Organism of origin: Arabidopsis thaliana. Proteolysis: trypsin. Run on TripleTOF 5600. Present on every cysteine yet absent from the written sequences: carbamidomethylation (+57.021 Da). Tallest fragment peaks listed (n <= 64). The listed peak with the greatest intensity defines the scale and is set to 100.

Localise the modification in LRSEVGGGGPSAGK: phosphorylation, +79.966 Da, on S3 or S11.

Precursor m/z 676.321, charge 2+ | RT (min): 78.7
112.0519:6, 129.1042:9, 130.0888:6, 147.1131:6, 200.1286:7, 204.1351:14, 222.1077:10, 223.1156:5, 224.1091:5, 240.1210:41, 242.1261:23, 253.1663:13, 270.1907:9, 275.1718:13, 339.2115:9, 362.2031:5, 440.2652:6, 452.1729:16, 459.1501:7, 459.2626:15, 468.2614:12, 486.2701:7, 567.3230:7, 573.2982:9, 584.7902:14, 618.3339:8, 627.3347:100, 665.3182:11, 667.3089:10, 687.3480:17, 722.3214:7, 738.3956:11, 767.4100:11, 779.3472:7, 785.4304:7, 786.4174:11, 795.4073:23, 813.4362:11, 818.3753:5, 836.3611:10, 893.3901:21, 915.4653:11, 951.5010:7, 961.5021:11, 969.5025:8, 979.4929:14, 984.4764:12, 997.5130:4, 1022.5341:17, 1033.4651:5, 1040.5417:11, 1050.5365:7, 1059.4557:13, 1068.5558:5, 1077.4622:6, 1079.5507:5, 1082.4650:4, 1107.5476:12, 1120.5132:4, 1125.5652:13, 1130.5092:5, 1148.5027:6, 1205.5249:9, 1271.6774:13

The modification is assigned to S3: LRS(ph)EVGGGGPSAGK. Looking at y(5) at 459.2626, y(9) at 687.3480 and b(9) at 893.3901, the match is with S3, not with S11.

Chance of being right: 0.99
Identified fragments: {"y(1)-H2O": 129.10, "y(1)-NH3": 130.09, "y(1)": 147.11, "y(2)": 204.14, "b(2)-NH3": 253.17, "b(2)": 270.19, "y(3)": 275.17, "b(3)-H3PO4": 339.21, "y(4)": 362.20, "y(5)": 459.26, "b(4)-H3PO4": 468.26, "b(5)-H3PO4": 567.32, "y(7)": 573.30, "precursor-H3PO4++": 627.33, "precursor-H2O++": 667.31, "y(9)": 687.35, "b(6)": 722.32, "b(8)-H3PO4": 738.40, "b(7)": 779.35, "y(10)": 786.42, "b(9)-H3PO4": 795.41, "b(8)": 836.36, "b(9)": 893.39, "y(11)": 915.47, "b(11)-H3PO4": 979.49, "y(12)-H3PO4": 984.48, "b(12)-H3PO4": 1050.54, "b(11)-H2O": 1059.46, "b(11)": 1077.46, "y(12)": 1082.47, "b(13)-H3PO4": 1107.55, "a(12)": 1120.51, "b(12)-H2O": 1130.51, "b(12)": 1148.50, "b(13)": 1205.52}